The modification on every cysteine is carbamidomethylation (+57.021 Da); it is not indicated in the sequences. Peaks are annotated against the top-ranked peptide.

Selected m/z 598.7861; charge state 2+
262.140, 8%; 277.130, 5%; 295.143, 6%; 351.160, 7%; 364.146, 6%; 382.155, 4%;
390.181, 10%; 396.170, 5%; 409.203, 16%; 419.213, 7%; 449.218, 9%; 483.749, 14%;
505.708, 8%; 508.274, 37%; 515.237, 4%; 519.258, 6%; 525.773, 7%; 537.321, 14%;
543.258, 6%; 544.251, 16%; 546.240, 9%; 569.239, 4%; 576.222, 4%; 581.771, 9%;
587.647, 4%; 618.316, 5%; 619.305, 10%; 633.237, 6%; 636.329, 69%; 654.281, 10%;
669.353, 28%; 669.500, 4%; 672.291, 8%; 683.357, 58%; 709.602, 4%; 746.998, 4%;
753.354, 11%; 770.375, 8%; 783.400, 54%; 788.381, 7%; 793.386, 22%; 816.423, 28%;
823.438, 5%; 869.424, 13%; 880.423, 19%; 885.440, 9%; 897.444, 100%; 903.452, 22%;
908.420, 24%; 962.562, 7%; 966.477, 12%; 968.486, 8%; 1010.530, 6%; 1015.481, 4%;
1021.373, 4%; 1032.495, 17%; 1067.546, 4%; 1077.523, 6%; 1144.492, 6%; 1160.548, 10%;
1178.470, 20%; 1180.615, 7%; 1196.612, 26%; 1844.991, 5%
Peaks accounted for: 262.140 y2 +DK; 409.203 y3 +F; 508.274 y4 +V; 636.329 y5 +Q; 783.400 y6 +F; 897.444 y7 +N; 449.218 y7²⁺; 1010.530 y8 +I; 1067.546 y9 +G; 788.381 b7; 618.316 y5-H2O; 619.305 y5-NH3; 880.423 y7-NH3; 525.773 y9-NH3²⁺; 543.258 b5-H2O; 544.251 b5-NH3; 672.291 b6-NH3; 770.375 b7-H2O; 1032.495 b9-H2O
Sequence: EGINFQVFDK
Certainty: probable
Calculated monoisotopic mass: 1195.5873 Da | Explained intensity: 45% | Bonds covered: 8 of 9 | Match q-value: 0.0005 | Organism: Periconia digitata | Observed mass: 1195.558 Da | Residues the ladder does not order: D9-K10

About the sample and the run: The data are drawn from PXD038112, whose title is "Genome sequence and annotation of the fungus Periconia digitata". The sample analysed here came from Periconia digitata. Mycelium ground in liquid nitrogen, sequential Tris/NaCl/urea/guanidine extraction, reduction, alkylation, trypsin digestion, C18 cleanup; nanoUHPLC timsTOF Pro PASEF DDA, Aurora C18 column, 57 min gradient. Sample details: strain: Y3 (CNCM I-4278); material: mycelium. The protease here was trypsin. Tandem mass spectra were obtained on timsTOF Pro.